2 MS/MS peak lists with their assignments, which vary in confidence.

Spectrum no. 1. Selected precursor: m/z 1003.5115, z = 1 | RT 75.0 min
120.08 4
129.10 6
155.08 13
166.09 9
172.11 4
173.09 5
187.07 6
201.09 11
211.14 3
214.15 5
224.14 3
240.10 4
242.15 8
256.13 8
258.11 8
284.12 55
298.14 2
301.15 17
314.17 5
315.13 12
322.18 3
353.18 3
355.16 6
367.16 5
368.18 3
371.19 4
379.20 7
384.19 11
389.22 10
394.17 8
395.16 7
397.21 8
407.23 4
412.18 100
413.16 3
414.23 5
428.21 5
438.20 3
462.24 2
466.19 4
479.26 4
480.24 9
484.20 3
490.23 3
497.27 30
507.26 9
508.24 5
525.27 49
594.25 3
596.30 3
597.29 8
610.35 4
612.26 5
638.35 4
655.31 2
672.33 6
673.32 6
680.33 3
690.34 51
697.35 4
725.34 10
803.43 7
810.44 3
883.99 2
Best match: EANPLLEAF (50%); or EANPILEAF (50%)
These differ only by I and L, which have the same mass.
Fragment annotation (first sequence): [(412.18, "b(4)"), (525.27, "b(5)"), (497.27, "a(5)"), (315.13, "b(3)"), (201.09, "b(2)"), (384.19, "a(4)"), (166.09, "y(1)"), (507.26, "b(5)-H2O"), (394.17, "b(4)-H2O"), (803.43, "y(7)"), (395.16, "b(4)-NH3"), (314.17, "LEA internal"), (173.09, "a(2)"), (508.24, "b(5)-NH3"), (638.35, "b(6)"), (610.35, "a(6)"), (120.08, "imm. F")]

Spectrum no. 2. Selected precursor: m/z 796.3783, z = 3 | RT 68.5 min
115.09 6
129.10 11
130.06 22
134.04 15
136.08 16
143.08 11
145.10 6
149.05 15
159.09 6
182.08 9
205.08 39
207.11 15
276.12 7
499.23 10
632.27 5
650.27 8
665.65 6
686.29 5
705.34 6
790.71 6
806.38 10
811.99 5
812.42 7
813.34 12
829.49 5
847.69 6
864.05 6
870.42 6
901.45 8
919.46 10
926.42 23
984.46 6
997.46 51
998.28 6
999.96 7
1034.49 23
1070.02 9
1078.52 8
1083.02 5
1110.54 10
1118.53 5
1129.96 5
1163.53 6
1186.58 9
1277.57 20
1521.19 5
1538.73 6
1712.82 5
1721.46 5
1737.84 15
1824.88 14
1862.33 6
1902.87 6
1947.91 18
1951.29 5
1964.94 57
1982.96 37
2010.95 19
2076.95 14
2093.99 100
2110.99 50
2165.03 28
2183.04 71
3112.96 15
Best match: AYDGKDYIALNEDLRSWTAAD (50%); or AYDGKDYLALNEDLRSWTAAD (50%)
These differ only by I and L, which have the same mass.
Fragment annotation (first sequence): [(2093.99, "b(18)-H2O"), (2183.04, "b(19)"), (997.46, "b(9)"), (205.08, "y(2)"), (1982.96, "a(17)"), (2165.03, "b(19)-H2O"), (1034.49, "y(9)"), (926.42, "b(8)"), (1277.57, "y(11)"), (2010.95, "b(17)"), (136.08, "imm. Y"), (134.04, "y(1)"), (1737.84, "b(15)"), (207.11, "a(2)"), (1824.88, "b(16)"), (813.34, "b(7)"), (143.08, "AA internal"), (806.38, "y(7)"), (499.23, "b(9)++"), (1110.54, "b(10)"), (919.46, "y(8)"), (650.27, "b(6)"), (901.45, "y(8)-H2O"), (276.12, "y(3)"), (159.09, "imm. W"), (790.71, "parent-NH3+++"), (115.09, "AA-CO internal"), (1163.53, "y(10)"), (1118.53, "b(20)-H2O++"), (632.27, "b(6)-H2O"), (1083.02, "b(19)-H2O++")]

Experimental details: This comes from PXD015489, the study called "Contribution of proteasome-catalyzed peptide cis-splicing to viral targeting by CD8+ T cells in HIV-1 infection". Sample organism: Homo sapiens. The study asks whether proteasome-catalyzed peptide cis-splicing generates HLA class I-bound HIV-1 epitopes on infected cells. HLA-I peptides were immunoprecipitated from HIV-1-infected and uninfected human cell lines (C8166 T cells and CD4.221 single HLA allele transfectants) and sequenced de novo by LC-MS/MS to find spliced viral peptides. Proteolytic digestion was not part of the sample preparation. Spectra were acquired on Orbitrap Fusion Lumos.